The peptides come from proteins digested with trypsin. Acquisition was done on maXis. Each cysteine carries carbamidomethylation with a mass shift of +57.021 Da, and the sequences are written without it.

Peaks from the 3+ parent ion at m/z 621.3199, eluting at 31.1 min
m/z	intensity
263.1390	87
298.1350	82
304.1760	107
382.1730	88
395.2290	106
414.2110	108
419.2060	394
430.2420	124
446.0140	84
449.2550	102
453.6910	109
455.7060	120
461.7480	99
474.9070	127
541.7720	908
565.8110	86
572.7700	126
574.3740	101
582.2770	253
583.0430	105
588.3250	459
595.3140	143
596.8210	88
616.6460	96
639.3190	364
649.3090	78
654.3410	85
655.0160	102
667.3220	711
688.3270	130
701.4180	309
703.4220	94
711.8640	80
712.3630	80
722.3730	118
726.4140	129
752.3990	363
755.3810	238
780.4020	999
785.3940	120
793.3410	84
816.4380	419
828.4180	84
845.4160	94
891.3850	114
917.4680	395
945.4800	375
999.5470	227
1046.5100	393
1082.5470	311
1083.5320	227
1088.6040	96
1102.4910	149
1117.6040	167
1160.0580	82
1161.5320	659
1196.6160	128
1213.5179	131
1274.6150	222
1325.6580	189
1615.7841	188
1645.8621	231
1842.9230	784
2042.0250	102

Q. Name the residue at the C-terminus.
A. That is arginine (R).

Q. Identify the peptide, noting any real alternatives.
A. RFN[+0.9840]TFIHEDIWNIR, secure, 99%

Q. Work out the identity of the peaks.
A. {"b2": 304.1760, "internal IWN": 414.2110, "b3": 419.2060, "y8^2+": 541.7720, "y4": 588.3250, "b5-H2O": 649.3090, "b5": 667.3220, "y5": 701.4180, "y11^2+": 722.3730, "b6": 780.4020, "y6": 816.4380, "b7": 917.4680, "y7": 945.4800, "b8": 1046.5100, "y8": 1082.5470, "b9": 1161.5320, "b10": 1274.6150, "y10-NH3": 1325.6580}

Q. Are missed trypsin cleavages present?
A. The chain stayed uncut after R1, which makes 1.

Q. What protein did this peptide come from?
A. Ribonuclease 4 (RNASE4, P34096), residues 69 to 82.

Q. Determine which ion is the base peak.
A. At m/z 780.4020 the ion is b6, which denotes the first 6 residues (RFNTFI), charge 1+.